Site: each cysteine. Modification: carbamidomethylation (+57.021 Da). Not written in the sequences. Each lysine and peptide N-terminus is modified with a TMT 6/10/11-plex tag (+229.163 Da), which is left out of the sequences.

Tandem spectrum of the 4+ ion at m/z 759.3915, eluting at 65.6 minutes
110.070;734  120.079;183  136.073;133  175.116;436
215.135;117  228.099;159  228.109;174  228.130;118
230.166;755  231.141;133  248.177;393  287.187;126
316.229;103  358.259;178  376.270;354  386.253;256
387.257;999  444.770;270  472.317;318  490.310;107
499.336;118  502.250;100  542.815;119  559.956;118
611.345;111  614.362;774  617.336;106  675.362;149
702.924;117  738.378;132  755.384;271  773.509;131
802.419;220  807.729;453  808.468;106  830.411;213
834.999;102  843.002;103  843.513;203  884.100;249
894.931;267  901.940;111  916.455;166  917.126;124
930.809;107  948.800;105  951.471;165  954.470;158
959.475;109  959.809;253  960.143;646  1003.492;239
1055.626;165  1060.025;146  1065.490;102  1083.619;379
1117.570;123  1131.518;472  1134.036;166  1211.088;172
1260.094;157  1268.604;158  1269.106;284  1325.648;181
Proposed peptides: {"GVIDMGNSLIERGACAGSEDAVKAR": "very likely"}
Formula: C120[13C]8H218N36[15N]2O42S2 | Calculated monoisotopic mass: 3033.5741 Da | Matched intensity: 48% | Bond coverage: 11 of 24 | Protein match: Spectrin alpha chain, non-erythrocytic 1 (Sptan1, P16546) | Location: 1608-1632 | Precursor neutral mass: 3033.537 Da | Order not fixed by the main ion series: M5-G6, L9-C15, A16-E19, A21-A24
Peak assignments: 175.116 = y(1), 230.166 = intact tag, 287.187 = b(1), 358.259 = a(2), 386.253 = b(2), 387.257 = y(5)(2+), 444.770 = y(6)(2+), 499.336 = b(3), 614.362 = b(4), 773.509 = y(5), 802.419 = b(6), 807.729 = y(21)(3+), 830.411 = y(14)-17(2+), 894.931 = y(15)-17(2+), 901.940 = b(15)(2+), 916.455 = b(7), 951.471 = y(16)-17(2+), 1003.492 = b(8), 1065.490 = b(19)-17(2+), 1131.518 = b(20)(2+), 1211.088 = y(21)(2+), 1260.094 = y(22)-17(2+), 1268.604 = y(22)(2+), 1269.106 = y(22)(2+) M+1

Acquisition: Sample organism: Mus musculus. The sample: run type: fraction series; material: striatum; mixed conditions: vehicle + L-dopa and sitagliptin + L-dopa; fraction: fraction 05. Proteins were cut into peptides with trypsin. The measurements used Orbitrap Exploris 240 as the mass spectrometer and HCD for fragmentation.